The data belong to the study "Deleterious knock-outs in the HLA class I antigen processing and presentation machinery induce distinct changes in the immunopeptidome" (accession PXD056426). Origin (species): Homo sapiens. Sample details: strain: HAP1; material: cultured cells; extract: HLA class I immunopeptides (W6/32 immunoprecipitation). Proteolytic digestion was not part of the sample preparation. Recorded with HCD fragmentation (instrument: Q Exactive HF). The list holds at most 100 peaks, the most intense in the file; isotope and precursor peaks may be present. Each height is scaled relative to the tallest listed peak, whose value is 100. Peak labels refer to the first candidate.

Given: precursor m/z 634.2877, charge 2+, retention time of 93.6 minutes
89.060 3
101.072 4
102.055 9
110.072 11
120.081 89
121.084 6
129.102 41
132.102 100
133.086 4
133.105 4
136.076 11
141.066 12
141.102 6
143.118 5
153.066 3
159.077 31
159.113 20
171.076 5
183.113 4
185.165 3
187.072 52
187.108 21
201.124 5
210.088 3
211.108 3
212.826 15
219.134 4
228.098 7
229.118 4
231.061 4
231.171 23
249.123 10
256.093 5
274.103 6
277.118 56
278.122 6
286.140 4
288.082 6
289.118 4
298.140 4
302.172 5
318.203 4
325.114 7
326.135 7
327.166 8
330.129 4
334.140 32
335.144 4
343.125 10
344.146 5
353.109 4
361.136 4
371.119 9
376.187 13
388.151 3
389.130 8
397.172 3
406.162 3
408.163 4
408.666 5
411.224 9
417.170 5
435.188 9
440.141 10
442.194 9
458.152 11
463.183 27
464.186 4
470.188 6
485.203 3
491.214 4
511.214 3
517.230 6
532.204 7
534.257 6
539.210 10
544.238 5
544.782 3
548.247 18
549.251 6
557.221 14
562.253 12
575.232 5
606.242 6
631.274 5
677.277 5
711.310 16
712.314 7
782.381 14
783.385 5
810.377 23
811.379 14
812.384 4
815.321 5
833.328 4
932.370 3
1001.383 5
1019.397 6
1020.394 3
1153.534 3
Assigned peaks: y1 132.102, y2 231.171, y3 318.203, b2 187.072, b3 334.140, b4 463.183, b5 562.253, b6 677.277, b5-H2O 544.238, b9-H2O 932.370, b10-H2O 1019.397, a2 159.077, a4 435.188, a5 534.257, internal DGT-H2O 256.093, internal DGT 274.103, internal DDG 288.082, internal EVD-H2O 326.135, internal VDD 330.129, internal EVD 344.146, internal DGTS 361.136, internal FEV 376.187, internal EFE-H2O 388.151, internal DDGT 389.130, internal EFE 406.162, internal FEVD 491.214, E immonium 102.055, F immonium 120.081, F immonium iso1 121.084, y1 iso1 133.105, b3 iso1 335.144, b4 iso1 464.186, b10-H2O iso1 1020.394
Rank 1: GEFEVDDGTSVL [0.99]
Modifications: none
Formula: C54H82N12O23
Precursor mass error: -0.6 ppm
Explained intensity: 47%
Backbone bonds with an ion: 8 of 11
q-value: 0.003
Taxon: Homo sapiens
Residues whose order the peaks leave open: G1-E2, D7-T9